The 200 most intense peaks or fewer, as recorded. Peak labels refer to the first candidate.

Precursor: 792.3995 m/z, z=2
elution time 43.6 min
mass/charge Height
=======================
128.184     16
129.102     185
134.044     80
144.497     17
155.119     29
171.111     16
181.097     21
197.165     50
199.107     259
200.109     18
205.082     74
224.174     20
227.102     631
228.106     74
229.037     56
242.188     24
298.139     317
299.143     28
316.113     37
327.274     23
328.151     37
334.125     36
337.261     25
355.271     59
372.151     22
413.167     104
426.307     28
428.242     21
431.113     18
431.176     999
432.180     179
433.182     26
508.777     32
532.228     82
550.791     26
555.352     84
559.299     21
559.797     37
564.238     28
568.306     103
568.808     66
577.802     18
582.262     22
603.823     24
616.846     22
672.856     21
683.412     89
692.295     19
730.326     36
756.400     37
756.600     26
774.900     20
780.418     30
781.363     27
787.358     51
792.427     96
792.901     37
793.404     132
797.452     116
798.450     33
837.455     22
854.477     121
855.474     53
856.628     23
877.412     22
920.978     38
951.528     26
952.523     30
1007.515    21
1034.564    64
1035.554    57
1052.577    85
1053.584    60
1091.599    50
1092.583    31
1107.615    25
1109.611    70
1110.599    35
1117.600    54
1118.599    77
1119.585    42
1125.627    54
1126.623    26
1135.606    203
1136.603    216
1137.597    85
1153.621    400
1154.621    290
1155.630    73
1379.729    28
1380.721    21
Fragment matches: y1 +D 134.04, y2 +A 205.08, y3 +E 334.13, y4 +P 431.18, y5 +T 532.23, y7 +PT 730.33, y8 +G 787.36, b2 +KI 242.19, b3 +I 355.27, b4 +A 426.31, b5 +E 555.35, b7 +GA 683.41, b8 +N 797.45, b9 +G 854.48, b10 +P 951.53, b11 +T 1052.58, b12 +T 1153.62, b14 +PE 1379.73, y3-H2O 316.11, y4-H2O 413.17, b2-H2O 224.17, b3-H2O 337.26, b8-NH3 780.42, b9-NH3 837.46, b11-H2O 1034.56, b11-NH3 1035.55, b12-H2O 1135.61, b12-NH3 1136.60, b12-H2O++ 568.31, b13-H2O++ 616.85, a3 327.27, a12 1125.63, int PT-CO 171.11, int PT-H2O 181.10, int PT 199.11, int PE 227.10, int PEA 298.14, int TPE 328.15, int EGAN 372.15, int PT M+1 200.11, int PE M+1 228.11, int PEA M+1 299.14, y4 M+1 432.18, y4 M+2 433.18, b12-H2O++ M+1 568.81, b8 M+1 798.45, b9 M+1 855.47, b10 M+1 952.52, b11 M+1 1053.58, a12 M+1 1126.62, b12-NH3 M+1 1137.60, b12 M+1 1154.62, b12 M+2 1155.63, b14 M+1 1380.72
Match: KIIAEGANGPTTPEAD
Confidence: 0.99
Mods: none
Chemical formula: C67H110N18O26
Bonds covered: 13 of 15
Precursor neutral mass: 1582.784 Da

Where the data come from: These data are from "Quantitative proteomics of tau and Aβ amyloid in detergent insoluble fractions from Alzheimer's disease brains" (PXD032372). The specimen is from Homo sapiens. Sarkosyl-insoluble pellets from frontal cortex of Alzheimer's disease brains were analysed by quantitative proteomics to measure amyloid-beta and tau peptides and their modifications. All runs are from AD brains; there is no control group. Sample conditions: material: frontal cortex; clinical group: Alzheimer's disease. The digesting enzyme was Lys-N. Mass spectrometer: Orbitrap Eclipse. Fragmentation method: HCD.